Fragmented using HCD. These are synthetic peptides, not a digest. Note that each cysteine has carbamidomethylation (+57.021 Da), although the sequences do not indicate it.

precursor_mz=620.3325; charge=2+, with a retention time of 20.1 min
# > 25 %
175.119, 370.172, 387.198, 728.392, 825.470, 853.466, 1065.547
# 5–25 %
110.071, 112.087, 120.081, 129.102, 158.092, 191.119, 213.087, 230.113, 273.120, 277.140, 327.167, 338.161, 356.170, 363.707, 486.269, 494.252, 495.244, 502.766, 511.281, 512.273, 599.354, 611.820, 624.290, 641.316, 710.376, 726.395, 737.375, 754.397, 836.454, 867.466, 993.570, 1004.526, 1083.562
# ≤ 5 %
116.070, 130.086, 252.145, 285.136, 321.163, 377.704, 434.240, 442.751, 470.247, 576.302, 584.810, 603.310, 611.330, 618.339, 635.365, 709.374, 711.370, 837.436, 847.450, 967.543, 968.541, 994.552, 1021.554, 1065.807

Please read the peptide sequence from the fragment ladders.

With a charge of 2+, the precursor at m/z 620.3325 amounts to 1238.650 Da as a neutral molecule.

Take water plus a proton (19.018) as the start and read the y series from the C-terminus:
y1 175.119: +156.101 = R
y3 387.198: +212.079 = possibly D + P (order not shown)
y4 486.269: +99.071 = V
y5 599.354: +113.085 = L/I
y6 728.392: +129.038 = E
y8 1021.554: +293.162 = possibly H + R (order not shown)
Difference between MH+ and the last y ion: 218.10 = possibly A + F (order not shown)

Starting from a proton (1.007), the b series reads from the N-terminus:
b? 356.170: +355.163 = a gap (residues unknown)
b? 512.273: +156.103 = R
b? 641.316: +129.043 = E
b? 754.397: +113.081 = L/I
b? 853.466: +99.069 = V
b? 1065.547: +212.081 = possibly D + P (order not shown)
The whole peptide (MH+ - H2O) lies 156.10 above the last b ion, matching R

Across the two ladders, b 356.170 to the complement of y 1021.554: 137.06 = H

Partial sequence: <218.10>HRELV<212.081>R. L stands for leucine or isoleucine, which have the same mass.

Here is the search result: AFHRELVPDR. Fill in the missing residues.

AF weighs 218.106, for the gap of 218.10.
PD weighs 212.080, for the gap of 212.081.
The whole peptide comes to 1238.652 Da, against 1238.650 measured.

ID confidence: 99%
Annotation:
Imm-H 110.071
Imm-R-NH3 112.087
Imm-F 120.081
y1-NH3 158.092
y1 175.119
a2 191.119
int PD 213.087
y2-NH3 273.120
int FH 285.136
b5²⁺ 321.163
b3-H2O 338.161
b3 356.170
y3-NH3 370.172
b6²⁺ 377.704
y3 387.198
y7-NH3²⁺ 434.240
y7²⁺ 442.751
y4 486.269
b4-NH3 495.244
y8-NH3²⁺ 502.766
y8²⁺ 511.281
b4 512.273
y9-NH3²⁺ 576.302
y9²⁺ 584.810
y5 599.354
precursor-H2O²⁺ 611.330
precursor-NH3²⁺ 611.820
b5-NH3 624.290
b5 641.316
y6-H2O 710.376
y6-NH3 711.370
y6 728.392
b6-NH3 737.375
b6 754.397
a7 825.470
b7 853.466
y7-NH3 867.466
y8-NH3 1004.526
y8 1021.554
b9 1065.547